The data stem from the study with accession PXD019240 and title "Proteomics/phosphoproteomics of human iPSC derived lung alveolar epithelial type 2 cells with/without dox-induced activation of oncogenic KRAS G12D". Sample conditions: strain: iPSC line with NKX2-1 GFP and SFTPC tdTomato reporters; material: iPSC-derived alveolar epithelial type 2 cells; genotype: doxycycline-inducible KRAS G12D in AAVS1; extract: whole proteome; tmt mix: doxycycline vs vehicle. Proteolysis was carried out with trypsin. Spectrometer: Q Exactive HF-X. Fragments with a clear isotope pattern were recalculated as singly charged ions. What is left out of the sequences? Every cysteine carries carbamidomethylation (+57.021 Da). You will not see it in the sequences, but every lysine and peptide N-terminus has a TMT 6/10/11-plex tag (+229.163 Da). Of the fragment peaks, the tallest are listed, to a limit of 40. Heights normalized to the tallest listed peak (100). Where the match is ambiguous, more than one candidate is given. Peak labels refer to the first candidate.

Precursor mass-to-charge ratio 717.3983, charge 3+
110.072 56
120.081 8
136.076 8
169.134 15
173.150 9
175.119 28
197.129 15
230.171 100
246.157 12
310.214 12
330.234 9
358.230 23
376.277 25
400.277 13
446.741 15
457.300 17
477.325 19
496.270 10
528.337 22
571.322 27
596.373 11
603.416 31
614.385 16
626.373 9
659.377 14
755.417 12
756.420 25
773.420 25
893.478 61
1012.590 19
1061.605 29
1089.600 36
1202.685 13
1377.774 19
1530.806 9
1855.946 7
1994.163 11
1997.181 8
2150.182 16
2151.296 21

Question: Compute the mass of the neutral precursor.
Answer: 2149.173 Da, from (m/z − 1.00728) × 3.

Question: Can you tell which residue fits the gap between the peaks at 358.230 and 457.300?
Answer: Subtraction gives 99.070, which matches the residue mass of valine (V) (99.068).

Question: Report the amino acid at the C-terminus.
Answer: Arginine, i.e. R.

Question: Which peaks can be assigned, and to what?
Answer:
175.119	y1
603.416	y3
1377.774	y10
358.230	b1
457.300	b2
528.337	b3
659.377	b4
773.420	b5
755.417	b5-18
330.234	a1
2150.182	p
120.081	immonium F
230.171	cleaved tag

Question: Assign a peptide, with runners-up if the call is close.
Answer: {"QVAMNPTNTVFDAKR": "secure"}

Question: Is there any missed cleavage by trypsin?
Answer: 1, located after K14.

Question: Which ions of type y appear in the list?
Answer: y1, y3 and y10.

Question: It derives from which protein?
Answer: Heat shock cognate 71 kDa protein (HSPA8, P11142), residues 58 to 72.